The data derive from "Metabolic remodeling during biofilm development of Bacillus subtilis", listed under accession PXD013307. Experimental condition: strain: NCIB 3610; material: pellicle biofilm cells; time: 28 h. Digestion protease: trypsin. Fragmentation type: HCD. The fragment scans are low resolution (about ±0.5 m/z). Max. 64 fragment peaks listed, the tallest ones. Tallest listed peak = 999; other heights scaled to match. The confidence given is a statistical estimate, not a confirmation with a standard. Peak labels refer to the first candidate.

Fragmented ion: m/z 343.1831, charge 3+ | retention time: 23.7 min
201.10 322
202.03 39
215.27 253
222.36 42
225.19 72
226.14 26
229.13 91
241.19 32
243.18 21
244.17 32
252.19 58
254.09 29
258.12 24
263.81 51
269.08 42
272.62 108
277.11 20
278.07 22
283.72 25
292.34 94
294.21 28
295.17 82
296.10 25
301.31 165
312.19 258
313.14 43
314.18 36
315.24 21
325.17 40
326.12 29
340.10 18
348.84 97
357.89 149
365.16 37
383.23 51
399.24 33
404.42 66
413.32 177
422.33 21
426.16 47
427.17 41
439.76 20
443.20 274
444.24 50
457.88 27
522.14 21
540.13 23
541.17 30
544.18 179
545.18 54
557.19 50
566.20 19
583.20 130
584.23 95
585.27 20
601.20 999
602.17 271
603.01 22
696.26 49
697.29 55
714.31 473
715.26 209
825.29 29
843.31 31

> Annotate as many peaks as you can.
- y5, 601.20
- y6, 714.31
- y5^3, 201.10
- y3, 443.20
- y5 isotope, 602.17
- y2, 312.19
- y6 isotope, 715.26
- y4, 544.18
- y7-H2O^2, 413.32
- y5^2, 301.31
- y6^2, 357.89
- y5-H2O, 583.20
- y4^2, 272.62
- y6-H2O^2, 348.84
- y2-NH3, 295.17
- y4 isotope, 545.18
- y3 isotope, 444.24
- y3-NH3, 426.16
- y7, 843.31
- y8^2, 457.88
- y7^2, 422.33
- b6, 585.27

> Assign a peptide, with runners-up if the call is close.
IAELGTMHR
Assignment confidence: confident

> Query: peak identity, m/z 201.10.
The identity of the m/z 201.10 peak is y5^3: the last 5 residues (GTMHR), charge 3+.

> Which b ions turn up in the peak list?
b6.

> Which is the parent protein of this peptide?
Threonine--tRNA ligase 1 (thrS, P18255), residues 359 to 367.